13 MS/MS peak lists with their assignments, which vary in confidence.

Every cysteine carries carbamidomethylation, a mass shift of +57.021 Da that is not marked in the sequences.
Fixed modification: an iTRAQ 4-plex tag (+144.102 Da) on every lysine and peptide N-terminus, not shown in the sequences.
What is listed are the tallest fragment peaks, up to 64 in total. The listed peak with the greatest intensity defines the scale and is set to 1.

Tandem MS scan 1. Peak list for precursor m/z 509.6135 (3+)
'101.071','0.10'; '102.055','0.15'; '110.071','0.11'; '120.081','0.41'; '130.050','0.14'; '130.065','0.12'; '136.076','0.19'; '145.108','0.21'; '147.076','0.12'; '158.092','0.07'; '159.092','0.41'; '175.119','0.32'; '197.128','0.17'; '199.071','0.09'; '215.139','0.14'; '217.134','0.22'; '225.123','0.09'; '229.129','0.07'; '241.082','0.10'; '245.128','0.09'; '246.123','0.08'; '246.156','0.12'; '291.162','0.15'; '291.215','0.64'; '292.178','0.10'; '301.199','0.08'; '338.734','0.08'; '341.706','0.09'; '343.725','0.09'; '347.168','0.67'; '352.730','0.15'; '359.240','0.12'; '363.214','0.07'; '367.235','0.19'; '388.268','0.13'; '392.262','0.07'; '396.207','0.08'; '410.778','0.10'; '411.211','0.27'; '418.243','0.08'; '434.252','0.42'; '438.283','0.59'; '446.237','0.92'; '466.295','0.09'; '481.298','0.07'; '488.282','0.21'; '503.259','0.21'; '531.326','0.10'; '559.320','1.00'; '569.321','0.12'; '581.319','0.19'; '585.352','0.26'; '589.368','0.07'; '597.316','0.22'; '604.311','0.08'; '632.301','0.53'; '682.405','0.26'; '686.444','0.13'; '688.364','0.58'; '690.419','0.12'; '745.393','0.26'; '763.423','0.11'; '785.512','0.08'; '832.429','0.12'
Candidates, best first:
1. EHLGLSWAELAR via the M+1 peak, probability 99%
Elemental formula: C66[13C]3H108N19[15N]O19
Protein match: Ankyrin-1 (Ank1, Q02357)
Residues whose order the peaks leave open: E1-H2, L3-G4
Peak labels: 559.320: y5, 159.092: Imm-W, 175.119: y1, 411.211: b2, 745.393: y6, 145.108: cleaved tag, 488.282: y4, 581.319: b4, 291.162: b4(2+), 102.055: Imm-E, 246.156: y2, 359.240: y3, 832.429: y7, 763.423: b6-H2O, 110.071: Imm-H, 158.092: y1-NH3, 229.129: y2-NH3

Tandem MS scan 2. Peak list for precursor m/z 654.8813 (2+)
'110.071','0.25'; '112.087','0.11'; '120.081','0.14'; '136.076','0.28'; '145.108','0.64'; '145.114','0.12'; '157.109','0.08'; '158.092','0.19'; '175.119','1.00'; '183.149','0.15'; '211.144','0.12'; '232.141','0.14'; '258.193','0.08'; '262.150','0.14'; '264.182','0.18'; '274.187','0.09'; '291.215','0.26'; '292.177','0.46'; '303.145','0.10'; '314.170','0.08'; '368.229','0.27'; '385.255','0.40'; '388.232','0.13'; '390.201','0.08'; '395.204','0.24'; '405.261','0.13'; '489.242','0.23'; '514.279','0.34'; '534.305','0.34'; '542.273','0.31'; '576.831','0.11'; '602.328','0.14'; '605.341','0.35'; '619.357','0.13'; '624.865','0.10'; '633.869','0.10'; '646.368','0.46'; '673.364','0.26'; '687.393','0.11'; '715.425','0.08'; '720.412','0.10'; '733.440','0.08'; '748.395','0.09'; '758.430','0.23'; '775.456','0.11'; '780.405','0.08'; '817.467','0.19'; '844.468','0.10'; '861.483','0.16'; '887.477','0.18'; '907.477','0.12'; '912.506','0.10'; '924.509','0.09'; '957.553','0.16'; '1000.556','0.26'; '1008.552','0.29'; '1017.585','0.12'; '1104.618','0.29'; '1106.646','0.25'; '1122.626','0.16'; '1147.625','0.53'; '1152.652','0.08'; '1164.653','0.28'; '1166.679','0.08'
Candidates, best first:
1. FLEAYRPIR, probability 99%
Elemental formula: C59[13C]3H97N16[15N]O14
Protein match: Transitional endoplasmic reticulum ATPase (Vcp, Q01853)
Termini: one end was not made by the enzyme
Residues whose order the peaks leave open: Y5-R6, P7-I8
Peak labels: 175.119: y1, 145.108: cleaved tag, 646.368: parent-NH3(2+), 292.177: b1, 385.255: y3, 605.341: b4, 534.305: b3, 136.076: Imm-Y, 368.229: y3-NH3, 1000.556: y8-NH3, 758.430: y6-NH3, 158.092: y1-NH3, 264.182: a1, 887.477: y7-NH3, 183.149: internal PI-CO, 120.081: Imm-F, 388.232: y6(2+), 405.261: b2, 1017.585: y8, 211.144: internal PI, 907.477: b6-NH3, 687.393: y5-NH3, 112.087: Imm-R-NH3, 775.456: y6, 924.509: b6, 314.170: internal LEA, 157.109: y1-H2O

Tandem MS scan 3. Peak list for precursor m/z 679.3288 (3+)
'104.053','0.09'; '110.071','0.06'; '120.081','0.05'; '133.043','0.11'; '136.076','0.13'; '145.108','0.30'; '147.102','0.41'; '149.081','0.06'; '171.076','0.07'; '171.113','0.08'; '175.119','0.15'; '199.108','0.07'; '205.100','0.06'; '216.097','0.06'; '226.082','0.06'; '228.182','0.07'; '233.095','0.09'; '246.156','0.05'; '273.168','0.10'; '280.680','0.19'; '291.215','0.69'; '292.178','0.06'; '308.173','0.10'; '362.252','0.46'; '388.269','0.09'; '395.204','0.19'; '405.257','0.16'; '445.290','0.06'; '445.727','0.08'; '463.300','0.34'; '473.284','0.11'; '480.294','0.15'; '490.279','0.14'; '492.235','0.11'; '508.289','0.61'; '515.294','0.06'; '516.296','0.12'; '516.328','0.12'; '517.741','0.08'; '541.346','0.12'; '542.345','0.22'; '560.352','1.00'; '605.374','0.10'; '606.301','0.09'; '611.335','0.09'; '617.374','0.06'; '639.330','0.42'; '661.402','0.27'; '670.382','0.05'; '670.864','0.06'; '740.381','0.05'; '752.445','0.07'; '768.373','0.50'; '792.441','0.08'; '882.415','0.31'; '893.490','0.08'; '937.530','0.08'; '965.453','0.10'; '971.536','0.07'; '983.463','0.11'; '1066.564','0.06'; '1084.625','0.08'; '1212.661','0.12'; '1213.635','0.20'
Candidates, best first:
1. YSIMENTCTMTPTAK, probability 99%
Elemental formula: C80[13C]6H142N20[15N]2O28S3
Protein match: Acrosin-binding protein (Acrbp, Q3V140)
Termini: one end was not made by the enzyme
Residues whose order the peaks leave open: none
Peak labels: 560.352: y4, 291.215: y1, 508.289: b3, 768.373: b5, 362.252: y2, 639.330: b4, 463.300: y3, 882.415: b6, 145.108: cleaved tag, 661.402: y5, 542.345: y4-H2O, 280.680: y4(2+), 395.204: b2, 480.294: a3, 490.279: b3-H2O, 136.076: Imm-Y, 133.043: Imm-C(cam), 983.463: b7, 308.173: b1, 965.453: b7-H2O, 104.053: Imm-M, 611.335: a4, 233.095: internal TM, 893.490: y7, 171.113: internal TP-CO, 792.441: y6, 199.108: internal TP, 205.100: internal TM-CO, 216.097: internal NT, 445.290: y3-H2O, 740.381: a5

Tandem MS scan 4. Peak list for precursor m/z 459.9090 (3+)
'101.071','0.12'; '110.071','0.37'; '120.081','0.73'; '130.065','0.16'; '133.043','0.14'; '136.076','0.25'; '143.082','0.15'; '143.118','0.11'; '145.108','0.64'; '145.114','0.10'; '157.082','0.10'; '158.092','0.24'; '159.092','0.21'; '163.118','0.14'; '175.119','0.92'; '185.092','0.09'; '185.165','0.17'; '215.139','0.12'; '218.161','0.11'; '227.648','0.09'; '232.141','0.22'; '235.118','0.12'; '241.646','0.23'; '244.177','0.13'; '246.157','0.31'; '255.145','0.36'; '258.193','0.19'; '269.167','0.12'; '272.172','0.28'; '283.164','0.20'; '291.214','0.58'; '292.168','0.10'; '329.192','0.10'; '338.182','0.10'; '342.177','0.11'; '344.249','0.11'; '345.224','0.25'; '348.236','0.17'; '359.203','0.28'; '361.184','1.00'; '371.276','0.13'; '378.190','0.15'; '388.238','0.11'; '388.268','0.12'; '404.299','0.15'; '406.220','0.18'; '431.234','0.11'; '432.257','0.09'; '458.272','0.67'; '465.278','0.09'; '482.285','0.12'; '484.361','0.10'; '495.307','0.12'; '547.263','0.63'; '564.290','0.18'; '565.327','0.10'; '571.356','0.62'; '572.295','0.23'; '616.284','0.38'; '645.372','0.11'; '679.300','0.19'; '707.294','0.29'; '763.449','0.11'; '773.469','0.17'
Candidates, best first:
1. TWDCVLVSPR via the M+1 peak, probability 98%
Elemental formula: C58[13C]3H97N16[15N]O17S
Protein match: 85/88 kDa calcium-independent phospholipase A2 (Pla2g6, P97819)
Residues whose order the peaks leave open: W2-D3
Peak labels: 175.119: y1, 458.272: y4, 145.108: cleaved tag, 547.263: b3, 571.356: y5, 255.145: y2-NH3, 246.157: b1, 707.294: b4, 359.203: y3, 272.172: y2, 158.092: y1-NH3, 159.092: Imm-W, 679.300: a4, 133.043: Imm-C(cam), 218.161: a1, 342.177: y3-NH3

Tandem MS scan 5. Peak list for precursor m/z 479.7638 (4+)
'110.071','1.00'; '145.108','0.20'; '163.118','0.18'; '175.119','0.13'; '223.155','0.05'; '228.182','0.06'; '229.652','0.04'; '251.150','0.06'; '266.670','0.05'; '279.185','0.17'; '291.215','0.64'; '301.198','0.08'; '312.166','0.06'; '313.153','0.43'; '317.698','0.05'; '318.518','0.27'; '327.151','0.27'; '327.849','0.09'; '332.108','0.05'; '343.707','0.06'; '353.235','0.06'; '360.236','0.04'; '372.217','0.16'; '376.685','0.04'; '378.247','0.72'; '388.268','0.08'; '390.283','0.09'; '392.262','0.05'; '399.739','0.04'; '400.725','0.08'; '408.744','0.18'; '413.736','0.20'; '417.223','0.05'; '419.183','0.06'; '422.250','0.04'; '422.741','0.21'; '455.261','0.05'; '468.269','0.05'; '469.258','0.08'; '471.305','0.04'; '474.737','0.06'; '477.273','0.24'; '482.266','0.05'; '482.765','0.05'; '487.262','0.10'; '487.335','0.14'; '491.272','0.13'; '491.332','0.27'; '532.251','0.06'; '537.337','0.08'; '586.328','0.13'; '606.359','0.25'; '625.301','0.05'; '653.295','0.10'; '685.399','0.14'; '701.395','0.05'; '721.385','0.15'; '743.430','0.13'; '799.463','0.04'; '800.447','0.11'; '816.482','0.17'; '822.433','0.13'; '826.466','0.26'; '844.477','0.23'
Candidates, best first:
1. RGQVTGTHLTN[Deamidated]DISK, probability 99%
Elemental formula: C75[13C]6H138N24[15N]2O27
Protein match: Sterol-4-alpha-carboxylate 3-dehydrogenase, decarboxylating (Nsdhl, Q9R1J0)
Residues whose order the peaks leave open: R1-T5
Peak labels: 110.071: Imm-H, 378.247: y2, 291.215: y1, 491.332: y3, 826.466: b7-H2O, 606.359: y4, 844.477: b7, 422.741: b7(2+), 413.736: b7-H2O(2+), 145.108: cleaved tag, 816.482: a7, 372.217: b6(2+), 721.385: y5, 491.272: b8(2+), 743.430: b6, 822.433: y6, 327.849: b8(3+), 343.707: b5(2+), 251.150: internal HL, 223.155: internal HL-CO, 482.765: b8-H2O(2+) M+1, 332.108: internal TN[Deamidated]D, 482.266: b8-H2O(2+), 360.236: y2-H2O

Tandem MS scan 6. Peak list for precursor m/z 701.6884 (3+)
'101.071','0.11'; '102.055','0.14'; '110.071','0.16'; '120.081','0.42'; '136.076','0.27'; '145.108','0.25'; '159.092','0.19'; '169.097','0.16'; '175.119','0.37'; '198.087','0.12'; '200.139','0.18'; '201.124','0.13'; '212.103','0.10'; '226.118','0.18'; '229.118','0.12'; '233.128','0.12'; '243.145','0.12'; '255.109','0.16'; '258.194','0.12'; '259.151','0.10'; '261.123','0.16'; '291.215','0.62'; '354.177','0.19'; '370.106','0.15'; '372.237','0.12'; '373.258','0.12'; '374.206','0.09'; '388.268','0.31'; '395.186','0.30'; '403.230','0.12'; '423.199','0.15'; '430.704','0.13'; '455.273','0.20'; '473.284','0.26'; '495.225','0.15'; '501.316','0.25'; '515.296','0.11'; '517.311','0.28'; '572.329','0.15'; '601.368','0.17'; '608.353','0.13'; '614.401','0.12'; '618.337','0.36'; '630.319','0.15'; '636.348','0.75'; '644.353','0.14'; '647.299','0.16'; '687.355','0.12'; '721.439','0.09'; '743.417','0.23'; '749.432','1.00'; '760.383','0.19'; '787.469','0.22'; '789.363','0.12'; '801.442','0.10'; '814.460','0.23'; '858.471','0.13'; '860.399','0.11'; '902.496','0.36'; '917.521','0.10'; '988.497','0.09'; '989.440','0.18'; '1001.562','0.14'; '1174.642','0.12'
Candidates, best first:
1. LSVGLEDEQDLLEDLDR, probability 90%
Elemental formula: C86[13C]3H147N22[15N]O35
Protein match: Cystathionine gamma-lyase (Cth, Q8VCN5)
Residues whose order the peaks leave open: S2-G4, E6-D7, E8-Q9, D10-L11, E13-D14, L15-D16
Peak labels: 175.119: y1, 501.316: b4, 145.108: cleaved tag, 760.383: y6, 647.299: y5, 102.055: Imm-E, 858.471: b7, 614.401: b5, 258.194: b1, 403.230: y3, 101.071: Imm-Q, 988.497: y8

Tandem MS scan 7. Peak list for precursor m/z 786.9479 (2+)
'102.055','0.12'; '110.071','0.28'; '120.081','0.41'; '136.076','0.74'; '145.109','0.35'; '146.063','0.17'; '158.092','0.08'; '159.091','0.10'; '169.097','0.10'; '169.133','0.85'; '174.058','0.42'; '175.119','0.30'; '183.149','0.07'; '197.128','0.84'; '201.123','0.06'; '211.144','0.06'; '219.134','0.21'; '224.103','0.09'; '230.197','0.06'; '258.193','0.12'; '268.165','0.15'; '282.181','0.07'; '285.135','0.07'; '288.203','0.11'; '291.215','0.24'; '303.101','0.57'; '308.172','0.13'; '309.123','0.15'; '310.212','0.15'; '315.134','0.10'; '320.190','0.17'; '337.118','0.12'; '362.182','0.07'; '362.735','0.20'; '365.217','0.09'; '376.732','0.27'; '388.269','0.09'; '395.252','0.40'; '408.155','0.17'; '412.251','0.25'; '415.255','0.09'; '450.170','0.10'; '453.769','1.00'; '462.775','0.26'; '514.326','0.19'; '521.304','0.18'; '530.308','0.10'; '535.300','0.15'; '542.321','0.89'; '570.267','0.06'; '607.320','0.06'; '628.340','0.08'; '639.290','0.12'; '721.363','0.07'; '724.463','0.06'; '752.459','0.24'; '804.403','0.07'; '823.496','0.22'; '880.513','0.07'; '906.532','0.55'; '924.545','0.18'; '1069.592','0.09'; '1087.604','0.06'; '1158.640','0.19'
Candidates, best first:
1. IHFPLATYAPVIS, probability 99%
Elemental formula: C74[13C]3H117N16[15N]O18
Termini: one end was not made by the enzyme
Residues whose order the peaks leave open: P4-L5, P10-V11, I12-S13
Peak labels: 453.769: b7-H2O(2+), 542.321: b3, 169.133: internal PV-CO, 197.128: internal PV, 136.076: Imm-Y, 906.532: b7-H2O, 120.081: Imm-F, 395.252: b2, 145.109: cleaved tag, 110.071: Imm-H, 462.775: b7(2+), 412.251: b6(2+), 752.459: b5, 823.496: b6, 219.134: y2, 1158.640: b9, 514.326: a3, 924.545: b7, 535.300: b8-H2O(2+), 268.165: internal APV, 310.212: internal PVI, 258.193: b1, 169.097: internal AP, 1069.592: b8-H2O, 415.255: y4, 285.135: internal HF, 282.181: internal PLA, 183.149: internal PL-CO, 201.123: y2-H2O, 1087.604: b8, 724.463: a5, 211.144: internal PL, 230.197: a1

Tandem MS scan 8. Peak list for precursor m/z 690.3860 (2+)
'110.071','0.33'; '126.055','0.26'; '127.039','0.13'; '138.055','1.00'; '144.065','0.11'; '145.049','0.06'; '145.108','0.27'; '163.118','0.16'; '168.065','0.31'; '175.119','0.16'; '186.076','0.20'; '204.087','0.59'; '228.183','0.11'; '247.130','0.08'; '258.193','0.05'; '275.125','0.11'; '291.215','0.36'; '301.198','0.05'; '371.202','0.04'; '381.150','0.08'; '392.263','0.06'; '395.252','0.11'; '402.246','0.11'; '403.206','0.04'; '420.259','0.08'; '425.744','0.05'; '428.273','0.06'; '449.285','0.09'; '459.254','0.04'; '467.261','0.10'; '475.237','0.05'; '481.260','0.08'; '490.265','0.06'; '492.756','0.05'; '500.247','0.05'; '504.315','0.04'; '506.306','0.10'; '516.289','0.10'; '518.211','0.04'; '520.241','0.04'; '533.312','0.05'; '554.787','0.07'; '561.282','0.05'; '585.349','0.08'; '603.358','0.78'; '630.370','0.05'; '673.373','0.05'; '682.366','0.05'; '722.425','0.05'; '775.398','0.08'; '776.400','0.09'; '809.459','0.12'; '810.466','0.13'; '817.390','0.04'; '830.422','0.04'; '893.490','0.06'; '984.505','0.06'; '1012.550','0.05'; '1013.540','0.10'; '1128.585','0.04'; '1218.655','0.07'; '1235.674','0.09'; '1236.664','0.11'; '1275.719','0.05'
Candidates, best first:
1. LHHQDPGGTK via the M+2 peak, probability 90%
Elemental formula: C54[13C]6H96N18[15N]2O17
Protein match: Spermatogenesis associated 31 subfamily E member 1 (Spata31e1, A0A1Y7VN40)
Residues whose order the peaks leave open: H3-D5
Peak labels: 603.358: y5, 291.215: y1, 110.071: Imm-H, 145.108: cleaved tag, 395.252: b2, 506.306: y4, 776.400: b5 M+1, 449.285: y3, 381.150: internal HQD, 585.349: y5-H2O, 775.398: b5, 392.263: y2, 258.193: b1, 504.315: a3, 518.211: internal HHQD

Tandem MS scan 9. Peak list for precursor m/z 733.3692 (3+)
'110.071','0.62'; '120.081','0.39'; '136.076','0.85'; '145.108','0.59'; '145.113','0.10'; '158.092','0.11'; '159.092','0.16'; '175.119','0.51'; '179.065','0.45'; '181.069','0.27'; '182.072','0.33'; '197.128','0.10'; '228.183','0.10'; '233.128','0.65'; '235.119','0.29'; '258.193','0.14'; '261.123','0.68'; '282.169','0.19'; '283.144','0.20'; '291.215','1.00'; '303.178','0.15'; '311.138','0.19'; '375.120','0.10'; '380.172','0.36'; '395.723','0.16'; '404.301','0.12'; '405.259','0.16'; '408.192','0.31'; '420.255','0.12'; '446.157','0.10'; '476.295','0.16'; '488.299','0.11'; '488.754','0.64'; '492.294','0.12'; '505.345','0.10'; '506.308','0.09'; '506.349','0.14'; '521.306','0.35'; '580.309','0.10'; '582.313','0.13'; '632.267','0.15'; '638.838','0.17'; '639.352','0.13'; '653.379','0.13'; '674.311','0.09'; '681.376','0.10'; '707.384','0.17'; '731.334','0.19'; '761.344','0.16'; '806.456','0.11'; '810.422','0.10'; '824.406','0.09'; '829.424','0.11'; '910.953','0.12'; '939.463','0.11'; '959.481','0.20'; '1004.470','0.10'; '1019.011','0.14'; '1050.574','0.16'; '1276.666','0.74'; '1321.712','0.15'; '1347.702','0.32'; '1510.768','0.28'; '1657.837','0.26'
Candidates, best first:
1. ELGDDSLPAEGYVGFSLGAR via the M+1 peak, probability 80%
2. something unlisted, probability 20%
Peak labels: 136.076: Imm-Y, 145.108: cleaved tag, 175.119: y1, 120.081: Imm-F, 707.384: y7, 761.344: b6, 303.178: y3, 806.456: y8, 158.092: y1-NH3, 674.311: b5

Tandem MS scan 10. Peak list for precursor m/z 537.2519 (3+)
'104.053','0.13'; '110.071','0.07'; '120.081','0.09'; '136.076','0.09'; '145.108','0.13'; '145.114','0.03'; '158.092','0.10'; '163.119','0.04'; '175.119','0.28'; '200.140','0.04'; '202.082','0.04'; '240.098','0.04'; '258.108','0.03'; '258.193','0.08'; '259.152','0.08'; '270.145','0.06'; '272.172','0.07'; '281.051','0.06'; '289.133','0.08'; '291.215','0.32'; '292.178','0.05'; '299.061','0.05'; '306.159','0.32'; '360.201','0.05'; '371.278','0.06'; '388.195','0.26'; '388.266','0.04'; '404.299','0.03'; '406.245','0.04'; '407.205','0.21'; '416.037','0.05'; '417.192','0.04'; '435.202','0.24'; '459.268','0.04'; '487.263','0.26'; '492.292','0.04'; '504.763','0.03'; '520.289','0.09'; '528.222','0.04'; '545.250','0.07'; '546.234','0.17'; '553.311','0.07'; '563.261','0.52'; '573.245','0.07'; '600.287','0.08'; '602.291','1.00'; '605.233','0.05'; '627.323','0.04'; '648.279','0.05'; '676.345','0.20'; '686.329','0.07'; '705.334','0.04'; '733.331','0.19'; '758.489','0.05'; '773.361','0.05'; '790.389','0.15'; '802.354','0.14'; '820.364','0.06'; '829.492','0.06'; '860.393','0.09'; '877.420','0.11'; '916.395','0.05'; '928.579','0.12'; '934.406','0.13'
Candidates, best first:
1. NEVDMSNIQEMR, probability 99%
Elemental formula: C61[13C]3H108N19[15N]O24S2
Protein match: Dihydrolipoyllysine-residue succinyltransferase component of 2-oxoglutarate dehydrogenase complex, mitochondrial (Dlst, Q9D2G2)
Termini: one end was not made by the enzyme
Residues whose order the peaks leave open: none
Peak labels: 602.291: b4, 563.261: y4, 306.159: y2, 175.119: y1, 388.195: b2, 487.263: b3, 435.202: y3, 676.345: y5, 733.331: b5, 546.234: y4-NH3, 790.389: y6, 802.354: b6-H2O, 104.053: Imm-M, 934.406: b7, 145.108: cleaved tag, 877.420: y7, 158.092: y1-NH3, 860.393: y7-NH3, 259.152: b1, 289.133: y2-NH3, 545.250: y4-H2O, 820.364: b6, 773.361: y6-NH3, 916.395: b7-H2O, 360.201: a2, 459.268: a3, 417.192: y3-H2O, 202.082: internal SN, 705.334: a5, 240.098: internal QE-H2O, 258.108: internal QE

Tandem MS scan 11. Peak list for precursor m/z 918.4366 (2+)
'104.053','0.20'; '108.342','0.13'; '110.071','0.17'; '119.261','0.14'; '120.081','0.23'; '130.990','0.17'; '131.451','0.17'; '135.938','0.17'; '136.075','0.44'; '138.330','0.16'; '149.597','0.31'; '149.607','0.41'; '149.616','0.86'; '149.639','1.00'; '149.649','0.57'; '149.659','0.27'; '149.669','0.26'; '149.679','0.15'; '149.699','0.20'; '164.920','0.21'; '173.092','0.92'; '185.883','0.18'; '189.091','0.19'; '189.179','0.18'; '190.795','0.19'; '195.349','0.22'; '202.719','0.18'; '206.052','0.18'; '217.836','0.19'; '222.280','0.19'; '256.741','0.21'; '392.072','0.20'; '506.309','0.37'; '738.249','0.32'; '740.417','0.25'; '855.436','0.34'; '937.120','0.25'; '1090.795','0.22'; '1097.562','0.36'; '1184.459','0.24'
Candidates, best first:
1. TFIFSDLEYMGQSPG, probability 80%
2. something unlisted, probability 20%
Peak labels: 173.092: y2, 136.075: Imm-Y, 506.309: b3, 1097.562: b8, 855.436: b6, 120.081: Imm-F, 104.053: Imm-M

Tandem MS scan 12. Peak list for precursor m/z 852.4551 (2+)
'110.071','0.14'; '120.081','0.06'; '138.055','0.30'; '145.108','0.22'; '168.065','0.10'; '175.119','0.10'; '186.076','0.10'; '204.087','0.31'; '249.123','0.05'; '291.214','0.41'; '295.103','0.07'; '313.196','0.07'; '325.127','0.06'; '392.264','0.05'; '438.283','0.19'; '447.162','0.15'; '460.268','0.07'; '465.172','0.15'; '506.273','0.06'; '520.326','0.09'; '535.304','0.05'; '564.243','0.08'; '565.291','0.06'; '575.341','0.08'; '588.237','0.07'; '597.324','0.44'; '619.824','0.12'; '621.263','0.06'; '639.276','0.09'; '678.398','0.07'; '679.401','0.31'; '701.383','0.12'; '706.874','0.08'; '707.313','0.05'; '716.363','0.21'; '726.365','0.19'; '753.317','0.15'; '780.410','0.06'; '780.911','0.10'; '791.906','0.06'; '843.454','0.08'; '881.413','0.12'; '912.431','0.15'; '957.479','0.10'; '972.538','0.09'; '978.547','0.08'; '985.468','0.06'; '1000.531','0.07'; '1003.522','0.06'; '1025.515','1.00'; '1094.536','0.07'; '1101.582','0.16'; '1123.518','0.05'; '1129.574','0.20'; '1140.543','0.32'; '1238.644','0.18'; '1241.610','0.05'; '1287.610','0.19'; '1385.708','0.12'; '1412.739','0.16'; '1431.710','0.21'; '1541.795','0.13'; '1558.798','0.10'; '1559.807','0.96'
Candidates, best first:
1. FKDLGEEHFK and a sodium ion in place of a proton (+21.982 Da), position not fixed by the fragments, probability 90%
Protein match: Albumin (ALB, P02769)
Peak labels: 1025.515: y7, 291.214: y1, 1140.543: y8, 679.401: b3, 145.108: cleaved tag, 1129.574: b7, 438.283: y2, 726.365: y4, 1412.739: y9, 1101.582: a7, 912.431: y6, 110.071: Imm-H, 706.874: y9(2+), 843.454: parent-H2O(2+), 978.547: b6, 575.341: y3, 120.081: Imm-F, 565.291: b7(2+), 1123.518: y8-NH3

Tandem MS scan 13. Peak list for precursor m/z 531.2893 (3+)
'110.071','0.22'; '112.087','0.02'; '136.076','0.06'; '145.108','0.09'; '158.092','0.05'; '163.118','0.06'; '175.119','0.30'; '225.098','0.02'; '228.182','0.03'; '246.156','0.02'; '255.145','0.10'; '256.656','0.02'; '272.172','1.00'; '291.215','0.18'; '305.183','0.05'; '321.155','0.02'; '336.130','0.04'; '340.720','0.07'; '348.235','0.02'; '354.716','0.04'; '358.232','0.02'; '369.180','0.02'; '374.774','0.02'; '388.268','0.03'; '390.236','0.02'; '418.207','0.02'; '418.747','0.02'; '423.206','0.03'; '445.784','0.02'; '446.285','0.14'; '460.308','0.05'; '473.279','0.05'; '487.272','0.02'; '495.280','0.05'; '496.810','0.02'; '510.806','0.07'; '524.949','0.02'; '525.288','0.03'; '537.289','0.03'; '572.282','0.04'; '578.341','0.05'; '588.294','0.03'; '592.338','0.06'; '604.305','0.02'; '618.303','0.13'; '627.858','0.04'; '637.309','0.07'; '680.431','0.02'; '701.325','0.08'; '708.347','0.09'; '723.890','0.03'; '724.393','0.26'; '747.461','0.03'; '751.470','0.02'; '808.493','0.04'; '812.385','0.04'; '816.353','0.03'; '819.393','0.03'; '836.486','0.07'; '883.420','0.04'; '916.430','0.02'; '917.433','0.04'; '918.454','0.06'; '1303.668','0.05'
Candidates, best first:
1. GRPGPVAGHSQMPR via the M+1 peak, probability 90%
Elemental formula: C64[13C]3H111N24[15N]O18S
Protein match: Protein transport protein Sec31A (Sec31a, Q3UPL0)
Residues whose order the peaks leave open: G1-R2, P3-G4, S10-M12
Peak labels: 272.172: y2, 175.119: y1, 110.071: Imm-H, 618.303: y5, 255.145: y2-NH3, 145.108: cleaved tag, 836.486: b8, 592.338: b5-NH3, 495.280: b4-NH3, 305.183: b5(2+), 158.092: y1-NH3, 883.420: y8, 812.385: y7, 808.493: a8, 354.716: b6(2+), 525.288: parent-H2O(3+) M+1, 225.098: internal HS, 418.747: b8(2+), 390.236: b7(2+), 112.087: Imm-R-NH3, 524.949: parent-H2O(3+), 358.232: b2, 487.272: b9(2+), 256.656: b4(2+), 369.180: y6-H2O(2+)

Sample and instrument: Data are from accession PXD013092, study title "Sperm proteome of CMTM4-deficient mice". The origin of the sample is Mus musculus. Sample conditions: material: sperm; itraq mix: Cmtm4 knockout and wild type. The proteins underwent trypsin digestion. Data acquired on Q Exactive.